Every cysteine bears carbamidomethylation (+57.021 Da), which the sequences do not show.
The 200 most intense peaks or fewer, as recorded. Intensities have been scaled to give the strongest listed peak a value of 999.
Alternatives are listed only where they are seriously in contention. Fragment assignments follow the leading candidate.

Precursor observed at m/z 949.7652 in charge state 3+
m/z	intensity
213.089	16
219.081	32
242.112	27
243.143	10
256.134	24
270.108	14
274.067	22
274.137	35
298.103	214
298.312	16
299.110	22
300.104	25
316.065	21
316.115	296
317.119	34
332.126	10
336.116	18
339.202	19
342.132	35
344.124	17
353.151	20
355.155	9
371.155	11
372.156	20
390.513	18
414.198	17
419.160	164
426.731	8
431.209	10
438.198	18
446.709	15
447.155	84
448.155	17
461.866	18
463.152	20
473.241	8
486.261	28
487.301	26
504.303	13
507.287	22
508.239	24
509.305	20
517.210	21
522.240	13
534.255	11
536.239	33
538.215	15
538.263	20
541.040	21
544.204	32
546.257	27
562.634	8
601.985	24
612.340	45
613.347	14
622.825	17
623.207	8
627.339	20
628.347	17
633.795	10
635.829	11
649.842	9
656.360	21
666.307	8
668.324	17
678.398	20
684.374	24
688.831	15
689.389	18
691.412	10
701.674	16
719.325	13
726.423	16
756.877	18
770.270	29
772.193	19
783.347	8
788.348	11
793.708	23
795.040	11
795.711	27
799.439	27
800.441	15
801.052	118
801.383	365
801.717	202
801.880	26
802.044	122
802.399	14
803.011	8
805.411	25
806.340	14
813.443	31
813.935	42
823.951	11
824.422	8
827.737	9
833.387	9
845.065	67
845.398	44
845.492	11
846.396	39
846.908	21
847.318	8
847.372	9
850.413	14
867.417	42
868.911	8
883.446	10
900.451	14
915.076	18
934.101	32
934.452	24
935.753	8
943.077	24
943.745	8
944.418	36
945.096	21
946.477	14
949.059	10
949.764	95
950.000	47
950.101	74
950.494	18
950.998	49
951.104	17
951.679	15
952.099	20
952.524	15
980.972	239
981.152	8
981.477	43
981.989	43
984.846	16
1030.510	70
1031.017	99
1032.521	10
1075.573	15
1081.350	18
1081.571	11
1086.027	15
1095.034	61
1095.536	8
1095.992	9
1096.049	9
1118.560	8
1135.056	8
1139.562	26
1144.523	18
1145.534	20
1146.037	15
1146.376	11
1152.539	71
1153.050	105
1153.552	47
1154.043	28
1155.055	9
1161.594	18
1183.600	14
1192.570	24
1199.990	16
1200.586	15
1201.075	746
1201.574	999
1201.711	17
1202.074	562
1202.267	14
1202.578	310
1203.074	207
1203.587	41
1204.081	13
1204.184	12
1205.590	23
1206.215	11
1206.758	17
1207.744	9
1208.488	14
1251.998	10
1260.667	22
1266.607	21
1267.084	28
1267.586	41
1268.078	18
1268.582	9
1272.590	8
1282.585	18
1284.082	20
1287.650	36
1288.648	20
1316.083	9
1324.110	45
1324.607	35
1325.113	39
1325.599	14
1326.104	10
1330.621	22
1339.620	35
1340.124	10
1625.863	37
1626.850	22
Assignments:
446.709 y7^2+
688.831 y11^2+
867.417 y14^2+
980.972 y16^2+
1030.510 y17^2+
1095.034 y18^2+
1152.539 y19^2+
1201.075 y20^2+
1266.607 y21^2+
1324.110 y22^2+
316.115 b3
447.155 b4
544.204 b5
788.348 y6-NH3
438.198 y7-NH3^2+
801.383 y13-NH3^2+
1086.027 y18-H2O^2+
1192.570 y20-NH3^2+
298.103 b3-H2O
770.270 b7-H2O
419.160 a4
949.764 precursor^3+
213.089 internal PD
342.132 internal PDE
668.324 internal PDEVNI
317.119 b3 M+1
448.155 b4 M+1
801.880 y13-NH3^2+ M+1
950.101 precursor^3+ M+1
981.477 y16^2+ M+1
1031.017 y17^2+ M+1
1095.536 y18^2+ M+1
1153.050 y19^2+ M+1
1153.552 y19^2+ M+2
1201.574 y20^2+ M+1
1202.074 y20^2+ M+2
1202.578 y20^2+ M+3
1324.607 y22^2+ M+1
1325.113 y22^2+ M+2
Suggested sequence: EADMPDEVNIDELLELESEEERSR 0.90
Mods: none | Molecular formula: C116H187N31O50S | Calculated monoisotopic mass: 2846.2764 Da | Precursor error: -0.9 ppm | Backbone bonds with an ion: 10 of 23 | Residues the ladder does not order: E1-A2, N9-I10, D11-L13, L14-E17, S18-R24

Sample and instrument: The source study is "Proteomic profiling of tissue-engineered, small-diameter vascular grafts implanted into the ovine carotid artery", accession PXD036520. The biological material was derived from Ovis aries. The proteins had been digested by trypsin. For these measurements the instrument was timsTOF Pro.